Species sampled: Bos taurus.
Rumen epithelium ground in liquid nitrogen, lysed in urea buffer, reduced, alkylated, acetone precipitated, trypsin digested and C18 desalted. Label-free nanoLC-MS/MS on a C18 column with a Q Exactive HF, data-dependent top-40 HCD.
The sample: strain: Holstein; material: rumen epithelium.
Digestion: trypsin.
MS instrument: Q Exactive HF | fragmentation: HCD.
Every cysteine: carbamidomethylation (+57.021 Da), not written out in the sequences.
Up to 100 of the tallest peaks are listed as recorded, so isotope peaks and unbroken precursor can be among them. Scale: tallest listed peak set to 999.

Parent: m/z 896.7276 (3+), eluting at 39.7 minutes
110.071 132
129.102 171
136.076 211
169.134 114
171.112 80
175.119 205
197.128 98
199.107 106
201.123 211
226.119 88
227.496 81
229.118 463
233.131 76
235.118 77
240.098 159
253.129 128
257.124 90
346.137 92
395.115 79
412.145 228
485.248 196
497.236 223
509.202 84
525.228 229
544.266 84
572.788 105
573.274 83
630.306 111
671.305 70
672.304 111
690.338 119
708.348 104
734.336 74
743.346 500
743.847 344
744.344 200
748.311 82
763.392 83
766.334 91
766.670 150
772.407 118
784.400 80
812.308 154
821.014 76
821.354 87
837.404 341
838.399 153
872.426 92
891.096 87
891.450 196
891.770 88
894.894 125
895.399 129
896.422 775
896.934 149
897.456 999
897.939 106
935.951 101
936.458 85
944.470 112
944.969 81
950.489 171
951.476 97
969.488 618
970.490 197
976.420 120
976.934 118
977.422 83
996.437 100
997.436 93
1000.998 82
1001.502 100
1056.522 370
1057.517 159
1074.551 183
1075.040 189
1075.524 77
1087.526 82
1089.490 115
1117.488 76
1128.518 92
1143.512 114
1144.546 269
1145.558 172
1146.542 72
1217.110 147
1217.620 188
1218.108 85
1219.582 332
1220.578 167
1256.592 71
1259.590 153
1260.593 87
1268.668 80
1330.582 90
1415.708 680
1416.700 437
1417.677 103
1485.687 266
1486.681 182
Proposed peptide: VEYPTM(ox)YSTDPEN(deam)GHIFNCIQR
Conf.: medium, 70%
Close rivals: VEYP(ox)TMYSTDPEN(deam)GHIFNCIQR - very low, 30%
The fragments leave the site open.
Neutral mass: 2687.161 Da
Assignments for the leading candidate:
- 110.07: imm(H)
- 136.08: imm(Y)
- 175.12: y1+
- 201.12: a2+
- 229.12: b2+
- 509.20: int. YPTM(ox)
- 544.27: y8++
- 572.79: y9++
- 630.31: y10++
- 690.34: y5+
- 734.34: y12-H2O++
- 743.35: y12++
- 743.85: y12++ isotope
- 744.34: y12++ 2nd isotope
- 766.33: y19+++
- 766.67: y19+++ isotope
- 837.40: y6+
- 894.89: y15++
- 895.40: y15++ isotope
- 950.49: y7+
- 976.42: y16++
- 1087.53: y8+
- 1144.55: y9+
- 1145.56: y9+ isotope
- 1259.59: y10+
- 1260.59: y10+ isotope
- 1485.69: y12+
- 1486.68: y12+ isotope